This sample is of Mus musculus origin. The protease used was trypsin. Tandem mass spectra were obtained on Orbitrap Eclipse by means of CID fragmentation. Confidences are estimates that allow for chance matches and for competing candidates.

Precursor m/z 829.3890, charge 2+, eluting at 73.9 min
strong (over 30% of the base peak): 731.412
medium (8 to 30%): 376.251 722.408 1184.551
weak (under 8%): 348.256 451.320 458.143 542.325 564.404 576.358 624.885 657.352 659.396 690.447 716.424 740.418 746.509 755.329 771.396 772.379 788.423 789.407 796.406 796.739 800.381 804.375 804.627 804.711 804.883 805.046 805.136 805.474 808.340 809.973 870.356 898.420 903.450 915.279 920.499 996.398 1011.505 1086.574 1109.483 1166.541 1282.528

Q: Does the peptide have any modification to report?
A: Yes, it carries a TMTpro tag on the N-terminus, phosphorylation on S3, phosphorylation on S7 and a TMTpro tag on K9.

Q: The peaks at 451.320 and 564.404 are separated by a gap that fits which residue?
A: The distance between the peaks is 113.084, which fits the residue mass of leucine or isoleucine (L/I), 113.084.

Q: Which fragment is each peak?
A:
y1: 451.32
y2: 564.40
y4: 788.42
y5: 903.45
y8: 1282.53
b1: 376.25
b4: 755.33
b5: 870.36
y4-H3PO4: 690.45
y4-NH3: 771.40
y5-H3PO4: 805.47
y6-H3PO4: 920.50
y8-H3PO4: 1184.55
b3-H3PO4: 542.33
b4-H3PO4: 657.35
b5-H3PO4: 772.38
b7-H3PO4: 996.40
b8-H3PO4: 1109.48
a1: 348.26

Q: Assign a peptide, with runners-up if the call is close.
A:
#1 [+304.2071]-APS[+79.9663]DDGS[+79.9663]LK[+304.2071]: 0.99

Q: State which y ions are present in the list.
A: y1, y2, y4, y5 and y8.

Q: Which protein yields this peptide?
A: Unconventional myosin-XVIIIa (Myo18a, Q9JMH9), residues 1992 to 2000.

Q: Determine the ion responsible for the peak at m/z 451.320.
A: mz=451.320; ion=y1; description=the last residue (K), charge 1+

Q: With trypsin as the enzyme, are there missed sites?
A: Zero missed sites.